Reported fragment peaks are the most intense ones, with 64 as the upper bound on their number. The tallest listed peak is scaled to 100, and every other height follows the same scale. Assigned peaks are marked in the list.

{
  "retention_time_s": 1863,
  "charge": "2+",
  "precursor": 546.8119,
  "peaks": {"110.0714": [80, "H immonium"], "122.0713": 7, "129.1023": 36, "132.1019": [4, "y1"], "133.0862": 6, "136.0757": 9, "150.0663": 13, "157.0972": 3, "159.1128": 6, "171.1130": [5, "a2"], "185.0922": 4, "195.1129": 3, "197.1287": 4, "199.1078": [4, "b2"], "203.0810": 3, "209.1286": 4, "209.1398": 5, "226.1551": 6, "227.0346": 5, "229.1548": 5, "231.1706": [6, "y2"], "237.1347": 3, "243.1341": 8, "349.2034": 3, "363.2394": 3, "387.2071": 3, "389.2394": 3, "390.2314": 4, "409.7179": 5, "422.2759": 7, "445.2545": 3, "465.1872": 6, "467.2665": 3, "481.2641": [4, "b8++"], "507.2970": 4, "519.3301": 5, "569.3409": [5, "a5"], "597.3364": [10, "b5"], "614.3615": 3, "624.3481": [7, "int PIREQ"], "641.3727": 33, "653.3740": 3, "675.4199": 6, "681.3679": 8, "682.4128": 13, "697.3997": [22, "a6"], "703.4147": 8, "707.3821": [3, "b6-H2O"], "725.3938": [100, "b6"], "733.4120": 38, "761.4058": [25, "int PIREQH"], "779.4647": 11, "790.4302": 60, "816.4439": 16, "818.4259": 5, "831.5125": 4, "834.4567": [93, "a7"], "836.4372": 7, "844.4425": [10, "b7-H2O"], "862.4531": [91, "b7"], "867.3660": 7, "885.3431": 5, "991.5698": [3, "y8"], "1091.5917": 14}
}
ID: TPIREQHVL
Confidence in the match: firm, 99%
Modified residues: none | Elemental formula: C48H81N15O14 | Monoisotopic mass: 1091.6087 Da | Precursor error: +0.5 ppm | Share of listed intensity explained: 53% | Backbone bonds with an ion: 6 of 8 | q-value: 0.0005 | Source protein: Probable ribonuclease ZC3H12D (ZC3H12D, A2A288) | Location: 145-153 | Protein's organism: Homo sapiens | Order not fixed by the main ion series: I3-E5
Likely co-fragmented peptide: KPSPPPVKEL (2+), giving 226.1551 is b2; 389.2394 is y3; 682.4128 is y6; 703.4147 is b7; 779.4647 is y7; 831.5125 is b8

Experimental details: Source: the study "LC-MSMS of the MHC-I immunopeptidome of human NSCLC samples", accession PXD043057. The specimen is from Homo sapiens. Experimental condition: material: lung tumor tissue; clinical group: non-small cell lung carcinoma; extract: MHC class I immunoprecipitation (W6/32), eluted peptides. The peptides under study were measured in the absence of a protease digestion step. Data were collected on orbitrap.